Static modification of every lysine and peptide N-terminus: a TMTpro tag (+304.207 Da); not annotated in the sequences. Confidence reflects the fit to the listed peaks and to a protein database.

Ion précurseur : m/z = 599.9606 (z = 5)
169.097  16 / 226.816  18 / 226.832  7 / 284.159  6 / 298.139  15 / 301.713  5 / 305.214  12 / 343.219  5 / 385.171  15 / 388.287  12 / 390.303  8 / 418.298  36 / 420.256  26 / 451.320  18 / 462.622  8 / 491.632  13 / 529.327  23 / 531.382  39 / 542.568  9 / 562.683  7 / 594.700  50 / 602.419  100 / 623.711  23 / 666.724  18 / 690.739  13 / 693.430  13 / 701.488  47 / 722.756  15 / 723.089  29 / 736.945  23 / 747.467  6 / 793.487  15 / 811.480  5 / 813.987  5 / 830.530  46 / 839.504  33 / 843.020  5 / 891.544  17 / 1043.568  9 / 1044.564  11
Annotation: {"451.32": "y1", "343.22": "y3²⁺", "839.50": "y5", "420.26": "y5²⁺", "693.43": "y8²⁺", "462.62": "y8³⁺", "736.95": "y9²⁺", "491.63": "y9³⁺", "793.49": "y10²⁺", "529.33": "y10³⁺", "843.02": "y11²⁺", "891.54": "y12²⁺", "594.70": "y12³⁺", "623.71": "y13³⁺", "666.72": "y14³⁺", "722.76": "y16³⁺", "418.30": "b1", "531.38": "b2", "602.42": "b3", "701.49": "b4", "830.53": "b5", "390.30": "a1", "169.10": "PA internal", "284.16": "SPV internal", "298.14": "EPA internal", "385.17": "PAES internal", "305.21": "tag ion", "723.09": "y16³⁺+i"}
Match: IIAVEPAESPVLSGGKPGPHK, probability 0.99
Elemental formula: C118[13C]21H230N28[15N]6O37; Monoisotopic mass: 2994.7688 Da; Error: -0.7 ppm; Share of listed intensity explained: 86%; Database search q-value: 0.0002; Residues the ladder does not order: P6-A7, G14-K16, P17-G18, P19-H20

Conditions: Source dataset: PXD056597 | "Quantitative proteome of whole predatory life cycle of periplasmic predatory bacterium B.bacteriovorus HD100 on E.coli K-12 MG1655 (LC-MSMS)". The sample originates from Bdellovibrio bacteriovorus HD100. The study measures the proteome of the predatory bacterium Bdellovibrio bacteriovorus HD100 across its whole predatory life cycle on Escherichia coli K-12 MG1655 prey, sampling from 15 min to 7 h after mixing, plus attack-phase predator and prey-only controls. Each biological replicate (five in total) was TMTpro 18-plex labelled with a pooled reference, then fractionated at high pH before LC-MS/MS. Experimental condition: strain: HD100 and K-12 MG1655; material: cell pellet; genotype: wild type; medium: Ca/HEPES buffer. Enzymatic digestion was performed using trypsin. Measured on Orbitrap Fusion Lumos.